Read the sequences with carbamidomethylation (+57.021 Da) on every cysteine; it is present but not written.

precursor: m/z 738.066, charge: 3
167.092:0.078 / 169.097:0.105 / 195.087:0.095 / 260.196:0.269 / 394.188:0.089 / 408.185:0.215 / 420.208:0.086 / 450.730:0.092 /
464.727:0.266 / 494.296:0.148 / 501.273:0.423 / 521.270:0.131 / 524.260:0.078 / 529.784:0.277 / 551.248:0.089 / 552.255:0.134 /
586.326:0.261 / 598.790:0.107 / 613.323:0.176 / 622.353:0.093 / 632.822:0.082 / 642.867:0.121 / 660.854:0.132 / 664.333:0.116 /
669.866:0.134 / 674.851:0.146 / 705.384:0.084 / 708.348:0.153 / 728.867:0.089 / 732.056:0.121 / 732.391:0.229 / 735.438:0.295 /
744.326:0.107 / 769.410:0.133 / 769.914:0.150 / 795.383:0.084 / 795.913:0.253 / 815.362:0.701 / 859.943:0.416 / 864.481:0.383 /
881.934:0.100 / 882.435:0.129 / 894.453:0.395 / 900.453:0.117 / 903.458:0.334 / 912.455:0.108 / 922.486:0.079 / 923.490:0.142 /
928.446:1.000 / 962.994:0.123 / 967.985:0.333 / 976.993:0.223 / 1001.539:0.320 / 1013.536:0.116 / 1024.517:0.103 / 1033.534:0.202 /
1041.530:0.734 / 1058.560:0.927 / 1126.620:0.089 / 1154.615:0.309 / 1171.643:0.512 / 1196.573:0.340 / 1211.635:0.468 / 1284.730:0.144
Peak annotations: 260.196: y2, 494.296: y4, 622.353: y5, 735.438: y6, 864.481: y7, 1001.539: y8, 501.273: y8^2, 1058.560: y9, 529.784: y9^2, 1171.643: y10, 586.326: y10^2, 1284.730: y11, 642.867: y11^2, 744.326: b7, 815.362: b8, 408.185: b8^2, 928.446: b9, 464.727: b9^2, 1041.530: b10, 521.270: b10^2, 1154.615: b11, 1211.635: b12, 674.851: b13^2, 795.913: b15^2, 859.943: b16^2, 903.458: b17^2, 976.993: b18^2, 1033.534: b19^2, 894.453: b17-H2O^2, 967.985: b18-H2O^2, 900.453: a9, 1013.536: a10, 1126.620: a11, 732.056: precursor-H2O^3, 732.391: precursor-NH3^3, 167.092: internal GH-CO, 195.087: internal GH
Suggested sequence: SARDEQGALLLGHELQSFLK [99%]
Chemical formula: C97H158N28O31 | Monoisotopic mass: 2211.1648 Da | Explained intensity: 78% | Protein's organism: Homo sapiens

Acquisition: Species sampled: Homo sapiens. The sample: strain: HEK293T; material: cells. Proteins were subjected to digestion with trypsin. Precursor fragmentation: HCD.